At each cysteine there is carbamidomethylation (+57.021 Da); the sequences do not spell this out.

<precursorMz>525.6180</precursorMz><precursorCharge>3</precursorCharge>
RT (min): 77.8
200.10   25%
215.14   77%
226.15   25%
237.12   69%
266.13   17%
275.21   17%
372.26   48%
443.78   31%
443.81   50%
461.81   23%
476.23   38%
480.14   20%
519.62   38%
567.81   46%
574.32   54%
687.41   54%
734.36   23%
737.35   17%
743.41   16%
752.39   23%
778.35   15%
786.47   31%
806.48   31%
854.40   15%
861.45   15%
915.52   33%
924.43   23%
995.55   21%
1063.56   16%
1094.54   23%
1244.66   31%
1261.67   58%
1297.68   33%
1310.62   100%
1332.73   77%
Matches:
- EIAQAFEVISDPKK (0.99)
Mass error: -1.9 ppm | Intensity explained: 42% | Source protein: DnaJ like protein subfamily A member 1 (D915_004076, A0A2H1CGR4) | Protein positions: 47-60 | Protein's organism: Fasciola hepatica | Observed mass: 1573.832 Da
Explained peaks:
200.10   25% ?
215.14   77% a2
226.15   25% ?
237.12   69% ?
266.13   17% ?
275.21   17% y2
372.26   48% y3
443.78   31% ?
443.81   50% ?
461.81   23% ?
476.23   38% ?
480.14   20% ?
519.62   38% parent-H2O+++
567.81   46% ?
574.32   54% y5
687.41   54% y6
734.36   23% ?
737.35   17% ?
743.41   16% ?
752.39   23% ?
778.35   15% ?
786.47   31% y7
806.48   31% ?
854.40   15% ?
861.45   15% ?
915.52   33% y8
924.43   23% ?
995.55   21% ?
1063.56   16% ?
1094.54   23% ?
1244.66   31% y11-NH3
1261.67   58% y11
1297.68   33% ?
1310.62   100% ?
1332.73   77% y12

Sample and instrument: Organism of origin: Fasciola hepatica. Sample details: material: extracellular vesicles from excretory-secretory products; time: adult stage, 5 h culture; extract: gravity flow dialysis isolation. Proteins were proteolysed with trypsin.